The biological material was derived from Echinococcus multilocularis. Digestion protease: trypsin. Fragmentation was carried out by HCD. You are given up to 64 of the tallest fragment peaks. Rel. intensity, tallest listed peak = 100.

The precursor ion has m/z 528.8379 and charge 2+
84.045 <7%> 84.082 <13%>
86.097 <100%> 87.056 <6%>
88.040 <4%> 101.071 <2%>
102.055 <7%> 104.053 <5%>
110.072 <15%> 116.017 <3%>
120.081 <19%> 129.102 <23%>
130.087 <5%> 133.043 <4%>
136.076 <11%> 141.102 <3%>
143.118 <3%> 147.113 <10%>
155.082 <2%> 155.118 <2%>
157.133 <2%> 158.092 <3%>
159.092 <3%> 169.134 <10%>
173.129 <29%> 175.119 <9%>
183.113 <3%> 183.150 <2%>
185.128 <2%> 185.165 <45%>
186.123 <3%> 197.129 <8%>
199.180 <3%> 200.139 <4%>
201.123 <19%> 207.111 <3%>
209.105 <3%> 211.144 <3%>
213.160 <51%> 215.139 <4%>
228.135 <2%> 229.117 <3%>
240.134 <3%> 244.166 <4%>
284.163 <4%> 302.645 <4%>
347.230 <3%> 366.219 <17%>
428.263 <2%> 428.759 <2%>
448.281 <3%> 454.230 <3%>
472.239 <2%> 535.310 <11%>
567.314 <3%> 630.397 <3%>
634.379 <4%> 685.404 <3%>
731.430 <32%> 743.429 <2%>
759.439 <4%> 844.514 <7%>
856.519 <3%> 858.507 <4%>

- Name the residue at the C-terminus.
  Residue: lysine (K).

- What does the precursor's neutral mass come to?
  It comes to 1055.661 Da, via (m/z − 1.00728) × 2.

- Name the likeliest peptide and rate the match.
  1. IVIPVSTSLK (99%)

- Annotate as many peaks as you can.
  L/I immonium at 86.10, b2 at 213.16, a2 at 185.17, y7 at 731.43, internal SL-CO at 173.13, y1-H2O at 129.10, internal SL at 201.12, y7²⁺ at 366.22, K-NH3 immonium at 84.08, y5 at 535.31, internal PV-CO at 169.13, y1 at 147.11, internal PV at 197.13, y8 at 844.51, y1-NH3 at 130.09, y6 at 634.38, internal PVS at 284.16, y3 at 347.23, y4 at 448.28, internal SL-H2O at 183.11, internal IP at 211.14, internal IP-CO at 183.15, internal PVSTS at 472.24

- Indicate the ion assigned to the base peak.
  m/z 86.097: L/I immonium, the immonium ion of leucine or isoleucine.

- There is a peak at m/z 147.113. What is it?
  m/z: 147.113 | Ion: y1 | Description: the last residue (K), charge 1+

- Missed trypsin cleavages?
  No site was missed.